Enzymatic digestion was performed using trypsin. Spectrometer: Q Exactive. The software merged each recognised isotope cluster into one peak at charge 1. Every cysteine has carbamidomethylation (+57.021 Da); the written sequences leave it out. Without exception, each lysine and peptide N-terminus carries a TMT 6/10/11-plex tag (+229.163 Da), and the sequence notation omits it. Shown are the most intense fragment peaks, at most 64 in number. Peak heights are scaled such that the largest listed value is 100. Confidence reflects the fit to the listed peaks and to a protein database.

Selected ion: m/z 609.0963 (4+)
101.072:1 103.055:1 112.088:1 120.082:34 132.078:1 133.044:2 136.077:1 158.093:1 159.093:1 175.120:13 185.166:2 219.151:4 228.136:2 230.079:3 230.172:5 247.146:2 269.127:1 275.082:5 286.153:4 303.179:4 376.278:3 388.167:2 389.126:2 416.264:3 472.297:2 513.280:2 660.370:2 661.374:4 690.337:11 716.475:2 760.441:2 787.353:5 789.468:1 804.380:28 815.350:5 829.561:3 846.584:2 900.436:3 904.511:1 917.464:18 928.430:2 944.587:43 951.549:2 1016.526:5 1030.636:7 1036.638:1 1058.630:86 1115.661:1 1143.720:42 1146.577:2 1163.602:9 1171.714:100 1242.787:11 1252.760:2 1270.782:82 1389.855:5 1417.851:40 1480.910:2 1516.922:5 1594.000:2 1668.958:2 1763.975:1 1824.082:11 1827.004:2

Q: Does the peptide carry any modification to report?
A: No modification to report.

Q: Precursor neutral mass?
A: M = (m/z − 1.00728) × 4 = 2432.356 Da.

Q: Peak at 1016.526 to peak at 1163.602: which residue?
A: Observed difference: 147.076. Matching residue: phenylalanine (F). Residue mass: 147.068.

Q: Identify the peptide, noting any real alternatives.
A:
#1 EKLDNLVFVINCNLQR (prob. 99%)

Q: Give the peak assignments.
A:
101.072  imm(Q)
112.088  imm(R-17)
120.082  imm(F)
133.044  imm(C(cam))
158.093  y1-17
175.120  y1
219.151  internal VF-28
228.136  internal NL
230.079  internal DN
230.172  intact tag
247.146  internal VF
275.082  internal NC
286.153  y2-17
303.179  y2
388.167  internal INC
389.126  internal NCN
416.264  y3
513.280  y4-17
690.337  y5
716.475  b2
787.353  y6-17
804.380  y6
829.561  b3
900.436  y7-17
917.464  y7
944.587  b4
1016.526  y8
1030.636  a5
1058.630  b5
1143.720  a6
1146.577  y9-17
1163.602  y9
1171.714  b6
1242.787  a7
1270.782  b7
1389.855  a8
1417.851  b8
1516.922  b9

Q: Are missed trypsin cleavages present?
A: Missed cleavages: 1; C-terminal to K2.

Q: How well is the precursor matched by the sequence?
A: The m/z should be 609.0977 in theory, so the error is -2.2 ppm.